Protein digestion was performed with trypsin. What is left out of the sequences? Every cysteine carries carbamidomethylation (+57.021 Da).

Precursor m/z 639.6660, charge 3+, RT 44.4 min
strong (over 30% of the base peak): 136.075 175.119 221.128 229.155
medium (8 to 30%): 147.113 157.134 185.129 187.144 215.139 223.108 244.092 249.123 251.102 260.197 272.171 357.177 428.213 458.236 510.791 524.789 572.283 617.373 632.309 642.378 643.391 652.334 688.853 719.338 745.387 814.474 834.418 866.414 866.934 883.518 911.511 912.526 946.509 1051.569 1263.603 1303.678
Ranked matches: {"LANELLDAMNNTGASVKR": "90%"}
Modifications: none
Precursor error: -1.2 ppm
Share of listed intensity explained: 26%
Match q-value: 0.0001
Precursor neutral mass: 1915.976 Da
Matched peaks: 157.13 (a2), 175.12 (y1), 185.13 (b2), 272.17 (y5-NH3^2+), 357.18 (int NEL), 428.21 (b4), 617.37 (y6), 632.31 (y12^2+), 688.85 (y13^2+), 745.39 (y14^2+), 866.93 (y16^2+), 946.51 (y9), 1263.60 (y12)